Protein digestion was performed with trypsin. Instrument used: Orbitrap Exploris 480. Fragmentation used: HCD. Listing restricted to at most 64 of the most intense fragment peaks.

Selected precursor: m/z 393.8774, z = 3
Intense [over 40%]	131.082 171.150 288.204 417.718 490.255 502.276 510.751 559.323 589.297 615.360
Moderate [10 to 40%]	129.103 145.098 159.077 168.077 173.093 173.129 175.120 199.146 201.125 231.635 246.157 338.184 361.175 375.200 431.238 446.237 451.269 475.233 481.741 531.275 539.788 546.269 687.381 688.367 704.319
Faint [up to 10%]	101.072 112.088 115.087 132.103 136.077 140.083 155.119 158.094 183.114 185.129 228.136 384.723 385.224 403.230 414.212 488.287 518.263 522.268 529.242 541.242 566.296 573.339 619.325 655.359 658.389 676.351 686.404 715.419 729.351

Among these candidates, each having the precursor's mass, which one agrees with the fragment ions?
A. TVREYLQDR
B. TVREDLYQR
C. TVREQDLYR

TVREQDLYR, candidate C. Matched b and y ions by option: 4 for A, 4 for B and 8 for C.

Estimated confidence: almost certain, 99%
Peak labels:
immonium Q 101.072
immonium R-NH3 112.088
immonium Y 136.077
y1-NH3 158.094
a2 173.129
y1 175.120
b2-H2O 183.114
b2 201.125
y2 338.184
VRE internal 385.224
REQ internal 414.212
y3 451.269
y7-NH3 2+ 481.741
y7 2+ 490.255
REQD internal 529.242
y8-NH3 2+ 531.275
y8 2+ 539.788
y4 566.296
y5-H2O 676.351
b6 729.351